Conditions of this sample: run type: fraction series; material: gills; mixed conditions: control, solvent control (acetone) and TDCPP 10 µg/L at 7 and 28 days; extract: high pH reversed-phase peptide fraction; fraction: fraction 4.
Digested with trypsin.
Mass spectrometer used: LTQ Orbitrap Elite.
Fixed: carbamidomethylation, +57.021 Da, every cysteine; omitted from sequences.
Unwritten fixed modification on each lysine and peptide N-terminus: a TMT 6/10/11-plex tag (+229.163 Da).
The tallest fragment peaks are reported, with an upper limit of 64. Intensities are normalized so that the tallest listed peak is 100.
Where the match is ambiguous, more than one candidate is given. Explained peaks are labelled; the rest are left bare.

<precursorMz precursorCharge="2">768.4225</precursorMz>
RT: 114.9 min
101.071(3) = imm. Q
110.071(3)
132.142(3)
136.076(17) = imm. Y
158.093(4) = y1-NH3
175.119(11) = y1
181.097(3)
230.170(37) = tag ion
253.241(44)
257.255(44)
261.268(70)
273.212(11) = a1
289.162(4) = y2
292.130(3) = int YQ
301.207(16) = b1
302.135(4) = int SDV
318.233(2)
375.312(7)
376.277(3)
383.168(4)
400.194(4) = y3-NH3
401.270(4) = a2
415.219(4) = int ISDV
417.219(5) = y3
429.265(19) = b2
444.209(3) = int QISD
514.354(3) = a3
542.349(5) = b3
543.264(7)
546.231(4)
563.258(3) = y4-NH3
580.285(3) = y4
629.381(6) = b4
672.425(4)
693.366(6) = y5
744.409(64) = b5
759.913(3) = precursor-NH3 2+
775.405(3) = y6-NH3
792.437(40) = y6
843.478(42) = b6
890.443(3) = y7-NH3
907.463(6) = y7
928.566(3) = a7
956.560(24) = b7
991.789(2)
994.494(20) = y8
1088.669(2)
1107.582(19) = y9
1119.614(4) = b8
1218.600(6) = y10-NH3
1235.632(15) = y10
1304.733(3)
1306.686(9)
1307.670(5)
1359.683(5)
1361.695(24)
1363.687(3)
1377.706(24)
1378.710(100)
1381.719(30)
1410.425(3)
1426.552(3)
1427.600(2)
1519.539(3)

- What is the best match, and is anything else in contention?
  AQISDVLYQNR
How sure: 0.99